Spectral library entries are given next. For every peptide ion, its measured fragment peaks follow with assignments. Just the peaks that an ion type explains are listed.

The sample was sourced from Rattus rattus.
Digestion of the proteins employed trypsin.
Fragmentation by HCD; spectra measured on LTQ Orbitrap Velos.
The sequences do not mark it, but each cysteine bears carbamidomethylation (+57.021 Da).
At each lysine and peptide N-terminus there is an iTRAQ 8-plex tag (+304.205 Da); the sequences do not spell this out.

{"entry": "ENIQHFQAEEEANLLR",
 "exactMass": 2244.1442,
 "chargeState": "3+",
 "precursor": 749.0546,
 "mass_to_charge": [101.071,102.055,110.071,175.119,186.087,257.140,285.135,305.210,434.252,455.239,463.751,520.300,548.295,586.368,633.384,661.379,715.411,761.445,789.438,844.454,973.495,1044.534,1155.568,1172.596],
 "y": [0.086,0.057,1.000,0.257,0.071,0.080,0.069,0.057,0.301,0.054,0.102,0.063,0.654,0.115,0.147,0.312,0.070,0.057,0.441,0.082,0.066,0.117,0.060,0.057],
 "label": ["Imm-Q","Imm-E","Imm-H","y1","int(AN)","int(HF-CO)","int(HF)","cleaved tag","b1","b5-NH3^2+","b5^2+","a2","b2","y5","a3","b3","y6","a4","b4","y7","y8","y9","y10-NH3","y10"]}
P(correct): 99%

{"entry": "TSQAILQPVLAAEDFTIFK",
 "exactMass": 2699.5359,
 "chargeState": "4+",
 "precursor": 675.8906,
 "mass_to_charge": [101.071,169.134,185.129,197.128,242.150,305.208,310.212,316.113,381.249,406.256,451.315,452.277,452.326,493.286,581.329,598.383,603.337,621.346,664.390,692.385,711.468,777.474,805.469,812.514,918.553,1046.611],
 "y": [0.062,0.291,0.047,0.297,0.128,0.060,0.208,0.065,0.144,0.099,0.453,0.050,0.061,0.076,0.050,0.707,0.065,0.342,0.086,1.000,0.154,0.064,0.648,0.080,0.204,0.289],
 "label": ["Imm-Q","int(PV-CO)","int(AI)","int(PV)","int(LQ)","cleaved tag","int(PVL)","int(AED)","int(PVLA)","b1","y1","int(ILQP)","y1 isotope","b2","int(PVLAAE)","y2","b3-H2O","b3","a4","b4","y3","a5","b5","y4","b6","b7"]}
P(correct): 99%

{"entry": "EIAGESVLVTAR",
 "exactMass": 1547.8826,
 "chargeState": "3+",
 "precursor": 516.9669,
 "mass_to_charge": [102.055,158.092,173.092,175.119,185.165,213.160,305.209,330.175,347.204,406.255,434.253,446.273,519.340,547.338,559.357,618.375,658.432,675.395,745.455,804.436,873.460,891.470,990.535],
 "y": [0.105,0.116,0.071,0.348,0.093,0.074,0.417,0.092,0.192,0.078,1.000,0.297,0.103,0.371,0.462,0.198,0.091,0.150,0.126,0.096,0.150,0.102,0.070],
 "label": ["Imm-E","y1-NH3","int(TA)","y1","int(VL-CO)","int(VL)","cleaved tag","y3-NH3","y3","a1","b1","y4","a2","b2","y5","b3","y6","b4","y7","b5","b6-H2O","b6","b7"]}
P(correct): 99%